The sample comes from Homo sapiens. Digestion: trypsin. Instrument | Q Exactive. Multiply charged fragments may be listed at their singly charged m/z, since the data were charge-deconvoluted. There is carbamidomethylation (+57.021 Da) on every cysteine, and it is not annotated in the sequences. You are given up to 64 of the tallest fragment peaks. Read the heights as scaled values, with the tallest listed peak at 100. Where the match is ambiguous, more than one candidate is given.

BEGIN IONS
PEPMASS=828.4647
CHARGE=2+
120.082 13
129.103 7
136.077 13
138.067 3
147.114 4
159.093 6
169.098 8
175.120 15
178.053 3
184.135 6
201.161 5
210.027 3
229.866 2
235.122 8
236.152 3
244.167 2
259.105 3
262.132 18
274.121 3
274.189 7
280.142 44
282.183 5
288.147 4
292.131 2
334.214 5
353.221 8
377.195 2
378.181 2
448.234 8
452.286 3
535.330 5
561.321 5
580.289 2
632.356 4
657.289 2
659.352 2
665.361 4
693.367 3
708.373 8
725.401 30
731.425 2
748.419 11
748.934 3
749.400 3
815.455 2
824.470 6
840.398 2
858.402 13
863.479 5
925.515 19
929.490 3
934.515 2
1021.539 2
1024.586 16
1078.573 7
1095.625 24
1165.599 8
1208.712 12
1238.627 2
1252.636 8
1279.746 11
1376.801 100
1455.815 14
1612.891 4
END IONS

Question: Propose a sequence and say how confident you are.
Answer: AAHPALAVTVPGPAEVR [99%]

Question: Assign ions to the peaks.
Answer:
- y14, 1376.801
- b3, 280.142
- y7, 725.401
- y11, 1095.625
- y9, 925.515
- b3-H2O, 262.132
- y10, 1024.586
- y1, 175.120
- y12, 1208.712
- y13, 1279.746
- int. PALA, 353.221
- int. HP, 235.122
- b5, 448.234
- y7-NH3, 708.373
- int. PA, 169.098
- y2, 274.189
- y8, 824.470
- int. PAL, 282.183
- b6, 561.321
- b7, 632.356
- b4, 377.195
- b8, 731.425